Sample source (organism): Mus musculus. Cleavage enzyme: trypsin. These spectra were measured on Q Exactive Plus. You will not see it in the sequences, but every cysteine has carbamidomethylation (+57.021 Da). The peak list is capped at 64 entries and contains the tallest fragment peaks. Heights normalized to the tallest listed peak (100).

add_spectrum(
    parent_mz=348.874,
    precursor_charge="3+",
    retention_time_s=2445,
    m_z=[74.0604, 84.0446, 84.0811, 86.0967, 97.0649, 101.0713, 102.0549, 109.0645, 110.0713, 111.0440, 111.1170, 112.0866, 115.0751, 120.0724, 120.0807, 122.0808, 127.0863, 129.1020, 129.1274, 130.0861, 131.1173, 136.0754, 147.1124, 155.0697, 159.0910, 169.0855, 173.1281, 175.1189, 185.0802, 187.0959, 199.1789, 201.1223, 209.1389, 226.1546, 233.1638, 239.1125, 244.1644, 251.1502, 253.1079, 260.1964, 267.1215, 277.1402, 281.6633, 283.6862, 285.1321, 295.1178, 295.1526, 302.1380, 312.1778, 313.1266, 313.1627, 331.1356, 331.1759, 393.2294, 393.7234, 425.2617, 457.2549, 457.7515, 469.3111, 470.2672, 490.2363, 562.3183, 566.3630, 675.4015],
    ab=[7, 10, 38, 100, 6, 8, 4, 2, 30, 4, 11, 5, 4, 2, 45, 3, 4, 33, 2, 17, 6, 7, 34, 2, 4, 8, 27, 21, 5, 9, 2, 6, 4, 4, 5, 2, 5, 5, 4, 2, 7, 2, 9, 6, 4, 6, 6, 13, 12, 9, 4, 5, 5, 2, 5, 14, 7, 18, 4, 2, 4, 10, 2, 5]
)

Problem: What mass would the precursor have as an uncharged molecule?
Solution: Using (m/z − 1.00728) × 3, the mass is 1043.600 Da.

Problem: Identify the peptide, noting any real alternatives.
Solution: LQQLHLHR
ID confidence: firm, 99%
Alternatives: none close

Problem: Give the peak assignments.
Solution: imm(Q-NH3) (84.0446), imm(L/I) (86.0967), imm(Q) (101.0713), imm(H) (110.0713), imm(R-NH3) (112.0866), y1 (175.1189), y4(2+) (281.6633), y2-NH3 (295.1526), y2 (312.1778), y6-NH3(2+) (393.7234), y3 (425.2617), y7-NH3(2+) (457.7515), y4 (562.3183), y5 (675.4015)

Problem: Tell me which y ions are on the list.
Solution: y1, y2, y3, y4 and y5.